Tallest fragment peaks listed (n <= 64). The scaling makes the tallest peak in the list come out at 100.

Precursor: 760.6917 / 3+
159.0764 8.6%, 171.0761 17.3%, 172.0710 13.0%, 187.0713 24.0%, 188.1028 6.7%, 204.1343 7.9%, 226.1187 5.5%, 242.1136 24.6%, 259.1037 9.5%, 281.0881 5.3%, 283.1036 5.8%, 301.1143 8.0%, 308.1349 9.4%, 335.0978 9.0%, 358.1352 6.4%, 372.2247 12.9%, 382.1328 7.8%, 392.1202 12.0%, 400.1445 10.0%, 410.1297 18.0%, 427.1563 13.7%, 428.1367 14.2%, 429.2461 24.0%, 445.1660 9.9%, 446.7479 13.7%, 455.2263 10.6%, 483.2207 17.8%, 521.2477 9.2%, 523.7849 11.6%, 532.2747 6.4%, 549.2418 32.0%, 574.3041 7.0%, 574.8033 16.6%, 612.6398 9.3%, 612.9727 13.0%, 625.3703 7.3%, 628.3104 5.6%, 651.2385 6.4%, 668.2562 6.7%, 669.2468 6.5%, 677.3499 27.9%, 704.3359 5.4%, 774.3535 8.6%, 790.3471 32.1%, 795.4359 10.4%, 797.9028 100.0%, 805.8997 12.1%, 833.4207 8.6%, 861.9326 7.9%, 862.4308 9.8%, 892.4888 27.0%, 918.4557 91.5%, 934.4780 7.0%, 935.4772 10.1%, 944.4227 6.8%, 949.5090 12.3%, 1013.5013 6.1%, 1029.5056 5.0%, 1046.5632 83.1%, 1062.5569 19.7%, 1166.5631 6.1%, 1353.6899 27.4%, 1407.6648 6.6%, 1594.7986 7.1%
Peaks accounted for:
| m/z | ion |
|---|---|
| 204.13 | y2 |
| 372.22 | y4 |
| 429.25 | y5 |
| 625.37 | y7 |
| 795.44 | y9 |
| 892.49 | y10 |
| 446.75 | y10(2+) |
| 949.51 | y11 |
| 1046.56 | y12 |
| 523.78 | y12(2+) |
| 1353.69 | y15 |
| 677.35 | y15(2+) |
| 1594.80 | y18 |
| 797.90 | y18(2+) |
| 833.42 | y19(2+) |
| 861.93 | y20(2+) |
| 918.46 | y21(2+) |
| 187.07 | b2 |
| 301.11 | b3 |
| 358.14 | b4 |
| 445.17 | b5 |
| 283.10 | b3-H2O |
| 427.16 | b5-H2O |
| 428.14 | b5-NH3 |
| 669.25 | b8-NH3 |
| 159.08 | a2 |
| 171.08 | P[+15.9949]G internal |
| 172.07 | NG internal |
| 226.12 | GPA internal |
| 242.11 | P[+15.9949]GA internal |
| 259.10 | NGS internal |
| 308.13 | P[+15.9949]GH internal |
| 483.22 | P[+15.9949]GAP[+15.9949]GA internal |
| 549.24 | P[+15.9949]GAP[+15.9949]GH internal |
| 862.43 | y20(2+) iso1 |
Plausible peptides:
  GENGSP[+15.9949]GAP[+15.9949]GAP[+15.9949]GHPGPP[+15.9949]GPVGPAGK - medium
Neutral mass: 2279.053 Da

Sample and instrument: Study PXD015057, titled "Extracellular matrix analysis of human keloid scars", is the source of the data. In terms of species, the sample is from Homo sapiens. The sample: material: dermis (de-epithelialized skin); extract: 4 M guanidine hydrochloride (integral ECM fraction). The enzyme used for digestion was trypsin. MS used: Q Exactive.